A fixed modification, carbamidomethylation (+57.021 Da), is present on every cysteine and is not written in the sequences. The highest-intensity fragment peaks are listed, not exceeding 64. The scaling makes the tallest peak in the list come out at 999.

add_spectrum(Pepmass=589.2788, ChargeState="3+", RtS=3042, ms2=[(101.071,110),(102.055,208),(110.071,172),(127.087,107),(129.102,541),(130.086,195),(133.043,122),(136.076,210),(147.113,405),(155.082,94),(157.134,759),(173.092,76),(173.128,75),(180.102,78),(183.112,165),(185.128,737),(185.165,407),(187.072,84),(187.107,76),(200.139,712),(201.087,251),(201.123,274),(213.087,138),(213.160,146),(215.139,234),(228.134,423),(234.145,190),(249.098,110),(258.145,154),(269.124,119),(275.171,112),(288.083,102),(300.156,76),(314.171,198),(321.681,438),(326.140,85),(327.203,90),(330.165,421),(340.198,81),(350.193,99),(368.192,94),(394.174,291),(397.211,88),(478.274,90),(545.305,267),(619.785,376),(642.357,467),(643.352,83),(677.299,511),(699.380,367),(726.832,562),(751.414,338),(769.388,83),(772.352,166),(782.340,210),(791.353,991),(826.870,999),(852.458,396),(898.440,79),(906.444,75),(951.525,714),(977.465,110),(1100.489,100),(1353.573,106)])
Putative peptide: IAEVDCTAERNICSK
Probability: 99%
Alternatives: n/a
Precursor mass error: +0.6 ppm
Share of listed intensity explained: 54%
Bonds covered: 9 of 14
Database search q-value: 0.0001
Protein match: Thioredoxin domain-containing protein 5 (TXNDC5, Q8NBS9)
Location: 376-390
Organism: Homo sapiens
Stretches of unproven order: C6-A8, E9-I12
Marked peaks: 147.113 (y1), 234.145 (y2), 394.174 (y3), 906.444 (y7), 619.785 (y10²⁺), 677.299 (y11²⁺), 726.832 (y12²⁺), 791.353 (y13²⁺), 826.870 (y14²⁺), 185.128 (b2), 314.171 (b3), 129.102 (y1-H2O), 130.086 (y1-NH3), 782.340 (y13-H2O²⁺), 157.134 (a2), 155.082 (internal TA-H2O), 173.092 (internal TA), 200.139 (internal NI-CO), 201.087 (internal AE), 228.134 (internal NI), 300.156 (internal AEV), 102.055 (imm(E)), 133.043 (imm(C(cam)))
Apparently also in the isolation window: VLQHYQESDKGEELGPGNVQK (4+), giving 213.160 (b2), 275.171 (y2), 478.274 (b4), 545.305 (y5), 642.357 (y6), 699.380 (y7), 898.440 (b7)

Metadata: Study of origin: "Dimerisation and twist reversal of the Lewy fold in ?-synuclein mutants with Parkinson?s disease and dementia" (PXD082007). The sample originates from Homo sapiens. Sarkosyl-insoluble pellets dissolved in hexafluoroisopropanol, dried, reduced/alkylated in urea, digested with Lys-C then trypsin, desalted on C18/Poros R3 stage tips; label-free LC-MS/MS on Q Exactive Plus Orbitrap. The protease used was trypsin. Fragmentation | HCD.